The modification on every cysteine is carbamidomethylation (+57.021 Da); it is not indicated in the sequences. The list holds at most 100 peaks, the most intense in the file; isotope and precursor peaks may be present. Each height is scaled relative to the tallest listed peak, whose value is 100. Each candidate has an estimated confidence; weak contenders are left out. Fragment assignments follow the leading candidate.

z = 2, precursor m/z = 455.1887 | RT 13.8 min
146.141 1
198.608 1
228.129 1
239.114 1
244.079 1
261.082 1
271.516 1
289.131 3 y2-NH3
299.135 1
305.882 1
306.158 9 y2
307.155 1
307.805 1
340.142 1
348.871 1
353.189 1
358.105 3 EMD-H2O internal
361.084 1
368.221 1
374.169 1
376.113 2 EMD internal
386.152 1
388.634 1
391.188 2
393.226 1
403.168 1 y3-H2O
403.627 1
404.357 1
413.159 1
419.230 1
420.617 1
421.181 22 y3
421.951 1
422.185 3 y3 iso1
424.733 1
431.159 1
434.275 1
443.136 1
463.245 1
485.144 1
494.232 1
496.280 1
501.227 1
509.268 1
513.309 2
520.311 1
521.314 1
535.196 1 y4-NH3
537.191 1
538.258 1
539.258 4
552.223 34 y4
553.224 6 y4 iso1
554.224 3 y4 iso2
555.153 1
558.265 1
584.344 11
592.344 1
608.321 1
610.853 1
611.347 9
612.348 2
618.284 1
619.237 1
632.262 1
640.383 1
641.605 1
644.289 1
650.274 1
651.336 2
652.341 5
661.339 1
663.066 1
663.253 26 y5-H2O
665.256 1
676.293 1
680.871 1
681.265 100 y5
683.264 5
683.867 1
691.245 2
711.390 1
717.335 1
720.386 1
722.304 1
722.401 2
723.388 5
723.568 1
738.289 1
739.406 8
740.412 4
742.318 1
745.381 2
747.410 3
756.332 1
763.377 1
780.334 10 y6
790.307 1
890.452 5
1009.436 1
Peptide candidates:
1. EVEMDMR	confident, 99%
Modified residues: none | Precursor mass error: -11.4 ppm | Intensity explained: 64% | Protein: Uncharacterized protein (PDIGIT_LOCUS13485, A0A9W4XQA0) | Location: 110-116

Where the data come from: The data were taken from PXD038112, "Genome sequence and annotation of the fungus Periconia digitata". Species sampled: Periconia digitata. Experimental condition: strain: Y3 (CNCM I-4278); material: mycelium. The peptides result from digestion with trypsin. Tandem mass spectra were obtained on timsTOF Pro.